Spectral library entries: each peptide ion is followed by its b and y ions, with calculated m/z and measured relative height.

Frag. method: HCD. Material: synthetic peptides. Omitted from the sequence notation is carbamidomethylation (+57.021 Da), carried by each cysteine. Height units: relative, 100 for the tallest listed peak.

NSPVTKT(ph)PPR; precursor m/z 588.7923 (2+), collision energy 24
175.119 8 y1
202.082 7 b2
299.135 2 b3
369.224 57 y3
398.203 5 b4
488.255 100 y8++
531.771 17 y9++
550.238 3 y4
627.346 6 b6
678.333 3 y5
779.381 11 y6
808.360 15 b7
878.450 4 y7
975.502 15 y8

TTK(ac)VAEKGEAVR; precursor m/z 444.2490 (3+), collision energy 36
175.119 19 y1
203.103 10 b2
272.160 26 b5++
274.187 6 y2
330.195 18 y6++
345.224 28 y3
373.208 5 b3
394.717 5 y7++
430.235 28 y8++
472.277 2 b4
474.267 13 y4
479.769 23 y9++
531.289 100 y5
564.822 20 y10++
615.346 7 y11++
659.383 42 y6
788.426 24 y7
859.463 61 y8
958.532 22 y9

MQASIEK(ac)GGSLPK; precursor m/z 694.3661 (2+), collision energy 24
147.113 2 y1
244.166 29 y2
260.106 64 b2
331.143 31 b3
357.250 5 y3
418.175 11 b4
444.282 2 y4
485.782 3 y9++
501.303 3 y5
531.260 4 b5
558.325 22 y6
564.817 4 y11++
628.846 13 y12++
660.302 4 b6
728.430 18 y7
830.408 5 b7
857.473 47 y8
970.557 22 y9
1031.483 3 b10
1057.589 49 y10
1128.626 100 y11
1144.567 6 b11
1256.684 3 y12

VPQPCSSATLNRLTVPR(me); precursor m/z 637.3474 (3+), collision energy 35
189.135 5 y1
197.128 4 b2
286.187 2 y2
325.187 2 b3
542.335 2 y9++
577.854 2 y10++
599.388 1 y5
621.370 5 y11++
664.886 10 y12++
744.901 11 y13++
793.428 100 y14++
857.457 13 y15++
905.983 4 y16++

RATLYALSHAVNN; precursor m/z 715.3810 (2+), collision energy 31
133.061 21 y1
247.104 14 y2
329.193 1 b3
346.172 5 y3
417.209 3 y4
438.751 3 b8++
442.277 2 b4
507.280 57 b9++
542.799 100 b10++
554.268 7 y5
592.333 37 b11++
605.341 6 b5
641.300 5 y6
649.354 27 b12++
676.378 7 b6
789.462 15 b7
825.421 2 y8
876.494 28 b8
1013.553 7 b9
1084.590 5 b10
1183.658 3 b11